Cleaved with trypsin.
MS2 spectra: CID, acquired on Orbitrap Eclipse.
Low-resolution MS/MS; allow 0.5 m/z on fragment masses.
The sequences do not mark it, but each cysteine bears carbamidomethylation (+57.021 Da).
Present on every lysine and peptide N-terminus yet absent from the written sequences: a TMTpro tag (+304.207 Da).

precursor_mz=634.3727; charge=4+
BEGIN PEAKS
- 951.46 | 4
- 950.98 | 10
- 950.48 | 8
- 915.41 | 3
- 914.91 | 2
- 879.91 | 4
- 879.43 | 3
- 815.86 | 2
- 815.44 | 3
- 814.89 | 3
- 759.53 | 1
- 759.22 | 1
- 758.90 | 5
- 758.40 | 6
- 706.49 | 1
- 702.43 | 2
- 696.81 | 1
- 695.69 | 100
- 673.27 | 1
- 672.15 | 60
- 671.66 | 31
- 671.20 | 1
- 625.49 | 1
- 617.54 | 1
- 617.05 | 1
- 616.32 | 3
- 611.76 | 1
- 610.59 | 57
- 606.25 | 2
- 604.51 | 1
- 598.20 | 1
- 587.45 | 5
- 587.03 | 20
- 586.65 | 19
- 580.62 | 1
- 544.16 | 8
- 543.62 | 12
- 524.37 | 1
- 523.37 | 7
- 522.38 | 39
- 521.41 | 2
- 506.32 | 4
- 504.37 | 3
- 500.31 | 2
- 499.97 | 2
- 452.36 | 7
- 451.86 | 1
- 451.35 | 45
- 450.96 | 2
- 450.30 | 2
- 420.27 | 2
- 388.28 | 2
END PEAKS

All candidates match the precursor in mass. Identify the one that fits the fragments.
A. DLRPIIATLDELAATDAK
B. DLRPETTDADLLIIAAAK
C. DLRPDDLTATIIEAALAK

Answer: C
Counting the matched b and y ions gives 5 for A, 8 for B and 12 for C.

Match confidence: firm
Peak identities: 451.35 (y1), 504.37 (y2-H2O), 522.38 (y2), 523.37 (y2+i), 814.89 (b12²⁺), 879.43 (b13²⁺), 950.98 (b15²⁺)